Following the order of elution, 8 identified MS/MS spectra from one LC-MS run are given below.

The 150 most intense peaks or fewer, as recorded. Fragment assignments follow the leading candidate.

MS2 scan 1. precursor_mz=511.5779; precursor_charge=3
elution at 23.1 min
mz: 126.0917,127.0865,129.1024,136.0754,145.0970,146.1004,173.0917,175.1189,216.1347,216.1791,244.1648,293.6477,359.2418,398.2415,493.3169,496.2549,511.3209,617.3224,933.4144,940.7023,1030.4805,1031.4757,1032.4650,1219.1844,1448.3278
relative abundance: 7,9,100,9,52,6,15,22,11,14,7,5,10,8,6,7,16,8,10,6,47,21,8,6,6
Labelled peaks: 175.1189 -> y1, 359.2418 -> y3, 617.3224 -> y5, 933.4144 -> y8, 1030.4805 -> y9, 173.0917 -> b2, 145.0970 -> a2, 216.1347 -> internal-SK, 146.1004 -> a2 isotope, 1031.4757 -> y9 isotope
Match: TADSKPSNDEELAR (probable, 90%)

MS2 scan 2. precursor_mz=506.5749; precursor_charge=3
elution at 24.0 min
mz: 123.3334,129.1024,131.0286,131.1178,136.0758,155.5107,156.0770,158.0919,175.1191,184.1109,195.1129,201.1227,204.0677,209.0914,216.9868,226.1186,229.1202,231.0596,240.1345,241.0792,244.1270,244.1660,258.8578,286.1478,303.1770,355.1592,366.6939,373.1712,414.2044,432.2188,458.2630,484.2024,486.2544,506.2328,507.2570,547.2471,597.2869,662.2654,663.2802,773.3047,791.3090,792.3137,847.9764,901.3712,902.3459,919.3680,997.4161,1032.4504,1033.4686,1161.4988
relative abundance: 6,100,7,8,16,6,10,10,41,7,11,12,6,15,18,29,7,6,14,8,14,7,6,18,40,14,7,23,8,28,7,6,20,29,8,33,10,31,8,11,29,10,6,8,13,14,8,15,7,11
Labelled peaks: 175.1191 -> y1, 303.1770 -> y2, 432.2188 -> y3, 547.2471 -> y4, 662.2654 -> y5, 791.3090 -> y6, 919.3680 -> y7, 1032.4504 -> y8, 1161.4988 -> y9, 229.1202 -> b2, 486.2544 -> b4, 158.0919 -> y1-NH3, 286.1478 -> y2-NH3, 414.2044 -> y3-H2O, 773.3047 -> y6-H2O, 901.3712 -> y7-H2O, 902.3459 -> y7-NH3, 201.1227 -> a2, 458.2630 -> a4, 231.0596 -> internal-DD, 244.1270 -> internal-DK, 355.1592 -> internal-DKE-H2O, 373.1712 -> internal-DKE, 792.3137 -> y6 isotope
Match: IDKELQEDDEQR (secure, 99%)

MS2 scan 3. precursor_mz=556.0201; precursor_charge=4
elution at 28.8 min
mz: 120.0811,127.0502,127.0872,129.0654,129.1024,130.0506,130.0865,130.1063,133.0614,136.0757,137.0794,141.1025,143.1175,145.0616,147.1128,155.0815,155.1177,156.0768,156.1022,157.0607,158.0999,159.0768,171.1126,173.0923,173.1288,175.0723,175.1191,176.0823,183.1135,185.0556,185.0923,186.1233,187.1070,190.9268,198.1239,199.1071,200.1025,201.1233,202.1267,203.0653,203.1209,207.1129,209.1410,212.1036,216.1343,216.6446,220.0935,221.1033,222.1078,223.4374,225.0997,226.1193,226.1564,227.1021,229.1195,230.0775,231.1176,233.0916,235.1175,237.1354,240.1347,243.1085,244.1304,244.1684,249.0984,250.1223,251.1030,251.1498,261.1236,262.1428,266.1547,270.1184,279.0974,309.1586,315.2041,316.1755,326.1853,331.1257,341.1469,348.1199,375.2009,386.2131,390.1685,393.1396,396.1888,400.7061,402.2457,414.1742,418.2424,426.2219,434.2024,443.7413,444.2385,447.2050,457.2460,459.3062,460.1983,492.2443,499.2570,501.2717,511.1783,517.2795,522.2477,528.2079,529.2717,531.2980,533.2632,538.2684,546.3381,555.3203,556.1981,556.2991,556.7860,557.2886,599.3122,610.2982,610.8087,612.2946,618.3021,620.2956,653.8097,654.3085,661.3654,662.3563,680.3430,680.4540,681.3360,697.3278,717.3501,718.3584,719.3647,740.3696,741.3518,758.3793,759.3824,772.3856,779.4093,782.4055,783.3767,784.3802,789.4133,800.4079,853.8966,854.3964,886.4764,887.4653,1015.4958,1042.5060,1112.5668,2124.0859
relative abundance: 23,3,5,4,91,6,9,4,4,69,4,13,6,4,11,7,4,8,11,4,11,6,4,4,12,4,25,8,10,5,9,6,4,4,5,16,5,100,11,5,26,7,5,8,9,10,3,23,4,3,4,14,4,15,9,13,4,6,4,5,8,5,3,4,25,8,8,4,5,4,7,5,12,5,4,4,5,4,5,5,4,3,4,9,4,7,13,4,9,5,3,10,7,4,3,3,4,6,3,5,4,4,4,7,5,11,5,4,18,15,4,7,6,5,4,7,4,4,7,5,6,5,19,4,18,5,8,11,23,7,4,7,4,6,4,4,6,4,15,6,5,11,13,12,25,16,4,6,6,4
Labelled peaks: 175.1191 -> y1, 531.2980 -> y4, 266.1547 -> y4^2, 235.1175 -> y6^3, 800.4079 -> y7, 400.7061 -> y7^2, 538.2684 -> y9^2, 610.2982 -> y11^2, 653.8097 -> y12^2, 697.3278 -> y13^2, 853.8966 -> y17^2, 612.2946 -> y18^3, 229.1195 -> b2, 782.4055 -> y7-H2O, 783.3767 -> y7-NH3, 529.2717 -> y9-H2O^2, 740.3696 -> b8-NH3, 201.1233 -> a2, 243.1085 -> internal-GGQ, 120.0811 -> imm. F, 202.1267 -> a2 isotope, 654.3085 -> y12^2 isotope, 784.3802 -> y7-NH3 isotope, 854.3964 -> y17^2 isotope
Match: DIASKGGQASSGSFQPGDERAR (probable, 90%)

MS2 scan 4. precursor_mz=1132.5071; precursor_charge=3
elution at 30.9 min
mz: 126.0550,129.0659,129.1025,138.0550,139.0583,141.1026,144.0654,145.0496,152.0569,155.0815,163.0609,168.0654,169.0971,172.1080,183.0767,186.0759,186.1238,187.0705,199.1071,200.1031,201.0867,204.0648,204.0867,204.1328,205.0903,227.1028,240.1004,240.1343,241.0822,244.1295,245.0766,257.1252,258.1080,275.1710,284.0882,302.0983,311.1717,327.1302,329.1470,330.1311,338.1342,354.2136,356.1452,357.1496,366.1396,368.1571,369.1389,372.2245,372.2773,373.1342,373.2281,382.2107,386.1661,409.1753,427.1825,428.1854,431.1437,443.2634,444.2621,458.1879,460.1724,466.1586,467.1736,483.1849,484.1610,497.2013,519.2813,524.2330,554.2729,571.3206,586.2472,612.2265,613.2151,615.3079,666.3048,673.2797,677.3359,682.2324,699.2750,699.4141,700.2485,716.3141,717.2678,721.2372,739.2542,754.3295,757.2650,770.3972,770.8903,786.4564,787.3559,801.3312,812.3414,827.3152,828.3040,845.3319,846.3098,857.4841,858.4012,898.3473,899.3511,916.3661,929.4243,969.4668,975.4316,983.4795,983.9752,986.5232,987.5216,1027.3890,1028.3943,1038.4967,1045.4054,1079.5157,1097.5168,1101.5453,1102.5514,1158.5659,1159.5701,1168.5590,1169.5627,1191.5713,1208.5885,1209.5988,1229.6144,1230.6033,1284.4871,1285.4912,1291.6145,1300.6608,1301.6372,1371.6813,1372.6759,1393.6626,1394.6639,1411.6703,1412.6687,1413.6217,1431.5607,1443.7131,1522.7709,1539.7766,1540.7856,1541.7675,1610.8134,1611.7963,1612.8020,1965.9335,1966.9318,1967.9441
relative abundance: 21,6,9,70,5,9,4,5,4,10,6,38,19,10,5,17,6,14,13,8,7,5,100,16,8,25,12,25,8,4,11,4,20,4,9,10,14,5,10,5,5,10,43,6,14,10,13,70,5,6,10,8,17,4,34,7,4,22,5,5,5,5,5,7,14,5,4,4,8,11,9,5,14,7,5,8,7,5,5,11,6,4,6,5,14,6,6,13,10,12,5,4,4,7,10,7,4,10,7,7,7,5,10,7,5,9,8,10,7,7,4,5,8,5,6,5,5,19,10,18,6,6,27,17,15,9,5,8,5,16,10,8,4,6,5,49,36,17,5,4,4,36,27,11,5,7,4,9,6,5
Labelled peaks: 204.1328 -> y2, 275.1710 -> y3, 372.2245 -> y4, 443.2634 -> y5, 571.3206 -> y6, 699.4141 -> y7, 786.4564 -> y8, 857.4841 -> y9, 986.5232 -> y10, 1101.5453 -> y11, 1158.5659 -> y12, 1229.6144 -> y13, 615.3079 -> y13^2, 1300.6608 -> y14, 1371.6813 -> y15, 1539.7766 -> y17, 770.3972 -> y17^2, 1610.8134 -> y18, 1965.9335 -> y21, 983.4795 -> y21^2, 200.1031 -> b2, 257.1252 -> b3, 386.1661 -> b4, 717.2678 -> b7, 845.3319 -> b9, 916.3661 -> b10, 1045.4054 -> b11, 129.1025 -> y1-H2O, 186.1238 -> y2-H2O, 354.2136 -> y4-H2O, 677.3359 -> y15-H2O^2, 1522.7709 -> y17-NH3, 1038.4967 -> y22-H2O^2, 183.0767 -> b2-NH3, 240.1004 -> b3-NH3, 368.1571 -> b4-H2O, 369.1389 -> b4-NH3, 483.1849 -> b5-H2O, 484.1610 -> b5-NH3, 612.2265 -> b6-H2O, 613.2151 -> b6-NH3, 700.2485 -> b7-NH3, 757.2650 -> b8-NH3, 827.3152 -> b9-H2O, 828.3040 -> b9-NH3, 898.3473 -> b10-H2O, 899.3511 -> b10-NH3, 1027.3890 -> b11-H2O, 1284.4871 -> b13-H2O, 1285.4912 -> b13-NH3, 172.1080 -> a2, 240.1343 -> internal-APA, 258.1080 -> internal-AGE, 284.0882 -> internal-GED-H2O, 302.0983 -> internal-GED, 311.1717 -> internal-APAA, 329.1470 -> internal-AEQ, 330.1311 -> internal-EEA, 338.1342 -> internal-PEE-H2O, 356.1452 -> internal-PEE, 373.1342 -> internal-AGED, 382.2107 -> internal-PAAAA, 427.1825 -> internal-PEEA, 431.1437 -> internal-GEDE, 458.1879 -> internal-AEQE, 524.2330 -> internal-PEEAP, 357.1496 -> internal-PEE isotope, 373.2281 -> y4 isotope, 428.1854 -> internal-PEEA isotope, 983.9752 -> y21^2 isotope, 987.5216 -> y10 isotope, 1028.3943 -> b11-H2O isotope, 1102.5514 -> y11 isotope, 1159.5701 -> y12 isotope, 1372.6759 -> y15 isotope, 1540.7856 -> y17 isotope, 1966.9318 -> y21 isotope, 1967.9441 -> y21 2nd isotope
Match: QAGEDESGAAEQEQPEEAPAAAAGDEASKQAPAGK (secure, 99%)

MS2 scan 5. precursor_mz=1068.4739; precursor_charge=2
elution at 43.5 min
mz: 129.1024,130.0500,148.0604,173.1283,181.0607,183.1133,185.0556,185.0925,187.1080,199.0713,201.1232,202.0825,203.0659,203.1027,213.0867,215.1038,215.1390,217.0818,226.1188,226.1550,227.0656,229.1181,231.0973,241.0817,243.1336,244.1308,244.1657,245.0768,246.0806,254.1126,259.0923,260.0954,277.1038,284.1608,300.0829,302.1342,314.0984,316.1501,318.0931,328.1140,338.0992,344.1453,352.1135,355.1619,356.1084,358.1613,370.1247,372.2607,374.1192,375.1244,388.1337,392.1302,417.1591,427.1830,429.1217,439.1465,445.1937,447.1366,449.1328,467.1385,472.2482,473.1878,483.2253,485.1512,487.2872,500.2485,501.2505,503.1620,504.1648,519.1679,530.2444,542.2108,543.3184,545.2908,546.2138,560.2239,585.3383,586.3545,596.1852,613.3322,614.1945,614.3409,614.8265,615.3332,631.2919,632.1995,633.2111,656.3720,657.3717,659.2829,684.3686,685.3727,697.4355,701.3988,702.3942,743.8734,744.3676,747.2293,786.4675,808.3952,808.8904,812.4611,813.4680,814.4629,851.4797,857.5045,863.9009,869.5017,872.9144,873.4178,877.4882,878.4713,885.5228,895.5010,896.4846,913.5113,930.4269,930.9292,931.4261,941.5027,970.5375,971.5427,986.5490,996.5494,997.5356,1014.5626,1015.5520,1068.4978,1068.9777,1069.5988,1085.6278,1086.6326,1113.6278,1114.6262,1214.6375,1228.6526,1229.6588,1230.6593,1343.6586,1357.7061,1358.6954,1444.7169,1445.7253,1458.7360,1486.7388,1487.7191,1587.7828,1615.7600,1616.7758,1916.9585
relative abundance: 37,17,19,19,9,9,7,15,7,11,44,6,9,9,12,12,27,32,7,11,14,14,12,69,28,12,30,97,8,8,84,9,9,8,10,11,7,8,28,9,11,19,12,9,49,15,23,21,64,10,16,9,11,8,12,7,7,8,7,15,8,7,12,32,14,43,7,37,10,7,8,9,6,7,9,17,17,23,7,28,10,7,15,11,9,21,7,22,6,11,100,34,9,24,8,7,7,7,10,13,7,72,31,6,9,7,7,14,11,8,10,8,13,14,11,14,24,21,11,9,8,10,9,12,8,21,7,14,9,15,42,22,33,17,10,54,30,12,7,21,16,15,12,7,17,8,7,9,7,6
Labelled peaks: 148.0604 -> y1, 277.1038 -> y2, 392.1302 -> y3, 229.1181 -> b2, 344.1453 -> b3, 500.2485 -> b4, 613.3322 -> b5, 684.3686 -> b6, 812.4611 -> b7, 913.5113 -> b8, 1014.5626 -> b9, 1113.6278 -> b10, 1228.6526 -> b11, 614.8265 -> b11^2, 1357.7061 -> b12, 1486.7388 -> b13, 743.8734 -> b13^2, 808.3952 -> b14^2, 872.9144 -> b15^2, 930.4269 -> b16^2, 130.0500 -> y1-H2O, 259.0923 -> y2-H2O, 374.1192 -> y3-H2O, 503.1620 -> y4-H2O, 632.1995 -> y5-H2O, 483.2253 -> b4-NH3, 895.5010 -> b8-H2O, 896.4846 -> b8-NH3, 996.5494 -> b9-H2O, 997.5356 -> b9-NH3, 201.1232 -> a2, 316.1501 -> a3, 472.2482 -> a4, 585.3383 -> a5, 656.3720 -> a6, 1085.6278 -> a10, 1458.7360 -> a13, 185.0925 -> internal-TT-H2O, 187.1080 -> internal-VD-CO, 203.1027 -> internal-TT, 215.1038 -> internal-VD, 217.0818 -> internal-DE-CO, 227.0656 -> internal-DE-H2O, 245.0768 -> internal-DE, 370.1247 -> internal-EEE-H2O, 388.1337 -> internal-EEE, 473.1878 -> internal-VDEE, 246.0806 -> internal-DE isotope, 260.0954 -> y2-H2O isotope, 375.1244 -> y3-H2O isotope, 501.2505 -> b4 isotope, 504.1648 -> y4-H2O isotope, 614.3409 -> b5 isotope, 615.3332 -> b11^2 isotope, 657.3717 -> a6 isotope, 685.3727 -> b6 isotope, 808.8904 -> b14^2 isotope, 813.4680 -> b7 isotope, 873.4178 -> b15^2 isotope, 930.9292 -> b16^2 isotope, 931.4261 -> b16^2 2nd isotope, 1086.6326 -> a10 isotope, 1114.6262 -> b10 isotope, 1229.6588 -> b11 isotope, 1230.6593 -> b11 2nd isotope
Match: DLDRIAKTTVDEEEEDEE (secure, 99%)
Likely interfering peptide: LEDSDVIDDSNSPSSTVTEENNASIVDKPK, charge 3, m/z 1069.17; its peaks: 243.1336 -> b2, 244.1657 -> y2, 358.1613 -> b3, 372.2607 -> y3, 445.1937 -> b4, 487.2872 -> y4, 560.2239 -> b5, 586.3545 -> y5, 786.4675 -> y7, 857.5045 -> y8, 1214.6375 -> y11

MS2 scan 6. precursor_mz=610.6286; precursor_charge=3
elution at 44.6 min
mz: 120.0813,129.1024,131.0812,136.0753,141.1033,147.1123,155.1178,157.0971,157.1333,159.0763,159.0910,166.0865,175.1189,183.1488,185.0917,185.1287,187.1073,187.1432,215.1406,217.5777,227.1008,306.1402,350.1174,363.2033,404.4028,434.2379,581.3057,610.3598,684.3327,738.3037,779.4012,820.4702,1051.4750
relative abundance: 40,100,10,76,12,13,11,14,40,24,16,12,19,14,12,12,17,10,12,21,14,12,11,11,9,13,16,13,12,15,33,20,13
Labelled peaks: 175.1189 -> y1, 363.2033 -> y3, 434.2379 -> y4, 581.3057 -> y5, 779.4012 -> y7, 185.1287 -> b2, 1051.4750 -> b9, 157.1333 -> a2, 131.0812 -> internal-AS-CO, 159.0763 -> internal-AS, 120.0813 -> imm. F, 136.0753 -> imm. Y
Match: ALESYRDTDPTFASTR (probable, 90%)

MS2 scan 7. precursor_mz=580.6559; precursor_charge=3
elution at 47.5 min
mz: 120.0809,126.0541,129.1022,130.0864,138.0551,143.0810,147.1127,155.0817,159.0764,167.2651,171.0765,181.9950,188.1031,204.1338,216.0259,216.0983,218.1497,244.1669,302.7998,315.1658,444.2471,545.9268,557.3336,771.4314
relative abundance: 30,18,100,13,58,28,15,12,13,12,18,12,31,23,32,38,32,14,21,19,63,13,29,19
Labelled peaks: 147.1127 -> y1, 218.1497 -> y2, 444.2471 -> y4, 557.3336 -> y5, 771.4314 -> y7, 216.0983 -> b2, 129.1022 -> y1-H2O, 130.0864 -> y1-NH3, 188.1031 -> a2, 315.1658 -> internal-SQV
Match: NTPSQVTKIVDIPEAK (probable, 90%)

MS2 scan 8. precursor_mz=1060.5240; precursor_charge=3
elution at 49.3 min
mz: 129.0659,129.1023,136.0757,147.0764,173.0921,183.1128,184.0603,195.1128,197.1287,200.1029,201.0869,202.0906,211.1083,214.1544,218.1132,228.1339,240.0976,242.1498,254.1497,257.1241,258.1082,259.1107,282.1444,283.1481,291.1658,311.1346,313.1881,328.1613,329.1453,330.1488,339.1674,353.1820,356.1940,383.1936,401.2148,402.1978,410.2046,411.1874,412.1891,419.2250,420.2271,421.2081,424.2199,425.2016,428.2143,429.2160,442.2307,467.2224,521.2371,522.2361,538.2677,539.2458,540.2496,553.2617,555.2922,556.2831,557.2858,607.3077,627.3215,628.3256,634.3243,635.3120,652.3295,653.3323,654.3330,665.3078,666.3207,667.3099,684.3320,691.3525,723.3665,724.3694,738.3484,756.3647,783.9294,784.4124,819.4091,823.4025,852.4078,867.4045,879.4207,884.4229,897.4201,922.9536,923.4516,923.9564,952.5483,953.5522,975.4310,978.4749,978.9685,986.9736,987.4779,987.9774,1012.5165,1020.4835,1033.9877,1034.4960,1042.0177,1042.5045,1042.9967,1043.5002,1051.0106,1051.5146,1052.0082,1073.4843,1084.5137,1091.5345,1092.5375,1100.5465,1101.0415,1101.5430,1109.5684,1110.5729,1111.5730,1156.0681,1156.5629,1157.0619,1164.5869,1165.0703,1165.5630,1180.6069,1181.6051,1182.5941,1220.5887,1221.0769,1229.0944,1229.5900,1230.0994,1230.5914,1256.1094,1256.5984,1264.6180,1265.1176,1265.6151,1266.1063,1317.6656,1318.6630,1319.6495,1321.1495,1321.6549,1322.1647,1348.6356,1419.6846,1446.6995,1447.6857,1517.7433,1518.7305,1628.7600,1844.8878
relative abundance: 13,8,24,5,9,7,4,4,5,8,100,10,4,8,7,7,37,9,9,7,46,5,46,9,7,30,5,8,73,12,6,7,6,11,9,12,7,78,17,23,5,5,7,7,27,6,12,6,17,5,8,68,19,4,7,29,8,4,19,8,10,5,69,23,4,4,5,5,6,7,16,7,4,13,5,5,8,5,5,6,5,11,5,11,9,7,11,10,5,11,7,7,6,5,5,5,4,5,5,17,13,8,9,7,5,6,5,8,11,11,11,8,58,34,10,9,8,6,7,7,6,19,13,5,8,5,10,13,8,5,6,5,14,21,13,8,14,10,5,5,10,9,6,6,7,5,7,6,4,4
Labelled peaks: 291.1658 -> y3, 419.2250 -> y4, 556.2831 -> y5, 627.3215 -> y6, 756.3647 -> y7, 884.4229 -> y8, 1012.5165 -> y9, 1109.5684 -> y10, 555.2922 -> y10^2, 1180.6069 -> y11, 1317.6656 -> y12, 1446.6995 -> y13, 1517.7433 -> y14, 823.4025 -> y15^2, 1844.8878 -> y17, 922.9536 -> y17^2, 986.9736 -> y18^2, 1051.0106 -> y19^2, 1100.5465 -> y20^2, 1229.0944 -> y22^2, 1264.6180 -> y23^2, 1321.1495 -> y24^2, 211.1083 -> b2, 282.1444 -> b3, 411.1874 -> b4, 539.2458 -> b5, 652.3295 -> b6, 723.3665 -> b7, 852.4078 -> b8, 1084.5137 -> b20^2, 129.1023 -> y1-H2O, 401.2148 -> y4-H2O, 402.1978 -> y4-NH3, 538.2677 -> y5-H2O, 738.3484 -> y7-H2O, 1092.5375 -> y10-NH3, 978.4749 -> y18-NH3^2, 1042.5045 -> y19-NH3^2, 1091.5345 -> y20-H2O^2, 1156.0681 -> y21-NH3^2, 1220.5887 -> y22-NH3^2, 1256.1094 -> y23-NH3^2, 521.2371 -> b5-H2O, 634.3243 -> b6-H2O, 183.1128 -> a2, 254.1497 -> a3, 383.1936 -> a4, 173.0921 -> internal-AE-CO, 200.1029 -> internal-QA, 201.0869 -> internal-AE, 214.1544 -> internal-QL-CO, 228.1339 -> internal-QV, 240.0976 -> internal-EQ-H2O, 242.1498 -> internal-QL, 257.1241 -> internal-QQ, 258.1082 -> internal-EQ, 311.1346 -> internal-AEQ-H2O, 313.1881 -> internal-QLA, 328.1613 -> internal-QQA, 329.1453 -> internal-AEQ, 356.1940 -> internal-QVQ, 428.2143 -> internal-VAEQ, 442.2307 -> internal-AEQL, 691.3525 -> internal-PKQEAH, 202.0906 -> internal-AE isotope, 259.1107 -> internal-EQ isotope, 283.1481 -> b3 isotope, 330.1488 -> internal-AEQ isotope, 412.1891 -> b4 isotope, 420.2271 -> y4 isotope, 429.2160 -> internal-VAEQ isotope, 522.2361 -> b5-H2O isotope, 540.2496 -> b5 isotope, 557.2858 -> y5 isotope, 628.3256 -> y6 isotope, 653.3323 -> b6 isotope, 654.3330 -> b6 2nd isotope, 724.3694 -> b7 isotope, 923.4516 -> y17^2 isotope, 923.9564 -> y17^2 2nd isotope, 978.9685 -> y18-NH3^2 isotope, 987.4779 -> y18^2 isotope, 987.9774 -> y18^2 2nd isotope, 1051.5146 -> y19^2 isotope, 1052.0082 -> y19^2 2nd isotope, 1101.0415 -> y20^2 isotope, 1101.5430 -> y20^2 2nd isotope, 1110.5729 -> y10 isotope, 1111.5730 -> y10 2nd isotope, 1156.5629 -> y21-NH3^2 isotope, 1157.0619 -> y21-NH3^2 2nd isotope, 1181.6051 -> y11 isotope, 1229.5900 -> y22^2 isotope, 1230.0994 -> y22^2 2nd isotope, 1230.5914 -> y22^2 3rd isotope, 1265.1176 -> y23^2 isotope, 1265.6151 -> y23^2 2nd isotope, 1266.1063 -> y23^2 3rd isotope, 1318.6630 -> y12 isotope, 1321.6549 -> y24^2 isotope, 1322.1647 -> y24^2 2nd isotope
Match: (pyro)-QVAEQLAEQVQQAQQAEHAPKQEAHQGSK (secure, 99%)

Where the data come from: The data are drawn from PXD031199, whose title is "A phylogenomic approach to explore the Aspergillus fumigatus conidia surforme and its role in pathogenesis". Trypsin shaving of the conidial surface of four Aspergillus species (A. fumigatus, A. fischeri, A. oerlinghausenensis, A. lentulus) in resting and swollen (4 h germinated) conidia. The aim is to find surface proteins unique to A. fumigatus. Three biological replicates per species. Sample conditions: material: conidial surface peptides (trypsin shaving); medium: potato dextrose agar. Proteins were proteolysed with trypsin. MS used: Q Exactive HF.